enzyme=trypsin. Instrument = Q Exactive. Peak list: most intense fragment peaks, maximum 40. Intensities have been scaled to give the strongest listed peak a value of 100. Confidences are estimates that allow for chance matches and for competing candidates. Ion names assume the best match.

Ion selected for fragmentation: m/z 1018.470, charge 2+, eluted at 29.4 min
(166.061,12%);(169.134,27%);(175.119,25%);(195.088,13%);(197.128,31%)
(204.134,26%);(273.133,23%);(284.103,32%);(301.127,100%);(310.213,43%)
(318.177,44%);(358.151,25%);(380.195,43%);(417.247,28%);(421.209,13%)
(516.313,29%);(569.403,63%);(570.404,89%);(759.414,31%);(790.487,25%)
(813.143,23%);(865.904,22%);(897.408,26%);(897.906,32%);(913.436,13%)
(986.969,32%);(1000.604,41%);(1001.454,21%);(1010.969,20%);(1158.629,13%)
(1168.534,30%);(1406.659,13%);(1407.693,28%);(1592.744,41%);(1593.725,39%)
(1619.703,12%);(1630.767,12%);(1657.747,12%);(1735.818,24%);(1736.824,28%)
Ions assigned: 204.134 is y(2), 273.133 is a(2), 301.127 is b(2), 318.177 is y(3), 358.151 is b(3), 417.247 is y(4), 516.313 is y(5), 1619.703 is b(14), 1735.818 is y(16), 1736.824 is y(16) M+1
Best match: YHGYDNEQEGVLDVVNGK (90%)
Calculated monoisotopic mass: 2034.9283 Da | Intensity explained: 28% | Backbone bonds with an ion: 6 of 17 | Residues the ladder does not order: Y1-H2, Y4-D13, G17-K18